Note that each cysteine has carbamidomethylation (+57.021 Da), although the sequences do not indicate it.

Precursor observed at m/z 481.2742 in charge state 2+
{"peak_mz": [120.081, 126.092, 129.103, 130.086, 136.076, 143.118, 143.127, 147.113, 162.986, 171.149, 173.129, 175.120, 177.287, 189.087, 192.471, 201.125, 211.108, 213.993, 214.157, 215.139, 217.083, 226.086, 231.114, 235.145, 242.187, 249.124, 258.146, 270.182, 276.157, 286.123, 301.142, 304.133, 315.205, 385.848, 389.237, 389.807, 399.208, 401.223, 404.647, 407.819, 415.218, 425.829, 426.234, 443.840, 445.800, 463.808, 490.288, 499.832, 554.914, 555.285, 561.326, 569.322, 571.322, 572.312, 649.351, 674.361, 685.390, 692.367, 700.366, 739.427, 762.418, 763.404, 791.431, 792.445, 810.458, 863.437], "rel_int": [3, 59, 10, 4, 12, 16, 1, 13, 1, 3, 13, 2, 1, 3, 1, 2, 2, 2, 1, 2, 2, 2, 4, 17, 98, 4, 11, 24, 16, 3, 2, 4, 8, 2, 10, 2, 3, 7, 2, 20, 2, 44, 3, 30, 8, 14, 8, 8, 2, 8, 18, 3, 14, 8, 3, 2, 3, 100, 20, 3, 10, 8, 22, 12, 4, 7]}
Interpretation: [Acetyl]-KVMATIEK (strong, 85%); or K[Acetyl]VMATIEK (very weak, 10%)
PTMs: acetylation on the N-terminus; Formula: C42H76N10O13S; Monoisotopic mass: 960.5314 Da; Precursor mass error: +2.5 ppm; Source protein: B-cell CLL/lymphoma 7 protein family member C (BCL7C, Q8WUZ0); Protein's organism: Homo sapiens
Peak labels (first sequence): y1 +K (147.113), y2 +E (276.157), y3 +I (389.237), y4 +T (490.288), y5 +A (561.326), y6 +M (692.367), y7 +V (791.431), b2 +[Acetyl]-KV (270.182), b3 +M (401.223), y1-H2O (129.103), y1-NH3 (130.086), y2-H2O (258.146), y6-H2O (674.361), a1 (143.118), a2 (242.187), TI internal (215.139), MAT-H2O internal (286.123), MAT internal (304.133), ATIE internal (415.218)

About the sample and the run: This sample is of Homo sapiens origin. The digestion used trypsin. Fragmentation used: HCD.